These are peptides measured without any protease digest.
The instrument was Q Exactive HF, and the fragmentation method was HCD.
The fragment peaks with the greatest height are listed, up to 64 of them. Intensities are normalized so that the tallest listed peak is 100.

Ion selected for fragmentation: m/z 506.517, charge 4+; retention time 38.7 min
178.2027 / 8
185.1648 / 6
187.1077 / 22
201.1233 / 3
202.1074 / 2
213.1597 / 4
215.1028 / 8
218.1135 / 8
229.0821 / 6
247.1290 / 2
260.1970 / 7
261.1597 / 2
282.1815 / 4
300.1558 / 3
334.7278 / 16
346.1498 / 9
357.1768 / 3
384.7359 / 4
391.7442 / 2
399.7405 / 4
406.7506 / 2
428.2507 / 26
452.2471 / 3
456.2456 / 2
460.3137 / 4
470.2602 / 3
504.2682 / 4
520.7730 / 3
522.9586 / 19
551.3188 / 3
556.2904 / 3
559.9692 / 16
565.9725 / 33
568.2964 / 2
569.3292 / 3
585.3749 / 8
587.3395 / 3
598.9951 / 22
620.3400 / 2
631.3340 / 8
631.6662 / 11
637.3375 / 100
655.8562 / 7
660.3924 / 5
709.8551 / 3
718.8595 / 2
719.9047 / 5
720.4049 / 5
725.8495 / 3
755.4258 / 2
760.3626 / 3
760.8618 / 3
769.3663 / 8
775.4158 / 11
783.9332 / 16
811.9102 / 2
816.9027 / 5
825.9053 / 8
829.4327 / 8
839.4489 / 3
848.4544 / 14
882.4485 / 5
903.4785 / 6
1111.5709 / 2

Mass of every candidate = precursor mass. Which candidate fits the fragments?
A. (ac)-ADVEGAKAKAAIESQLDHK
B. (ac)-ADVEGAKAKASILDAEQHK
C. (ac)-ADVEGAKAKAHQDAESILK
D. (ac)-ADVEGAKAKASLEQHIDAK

The answer is C. Count of matched b and y ions: 15 for A, 15 for B, 21 for C and 15 for D.

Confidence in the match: 99%
Fragment assignments: 260.1970: y2 | 460.3137: y4 | 660.3924: y6 | 775.4158: y7 | 903.4785: y8 | 452.2471: y8++ | 520.7730: y9++ | 1111.5709: y10 | 556.2904: y10++ | 620.3400: y11++ | 655.8562: y12++ | 719.9047: y13++ | 755.4258: y14++ | 783.9332: y15++ | 522.9586: y15+++ | 848.4544: y16++ | 565.9725: y16+++ | 598.9951: y17+++ | 637.3375: y18+++ | 229.0821: b2 | 357.1768: b7++ | 839.4489: y16-H2O++ | 300.1558: a3 | 187.1077: int DV-CO | 201.1233: int SI | 215.1028: int DV | 720.4049: y13++ isotope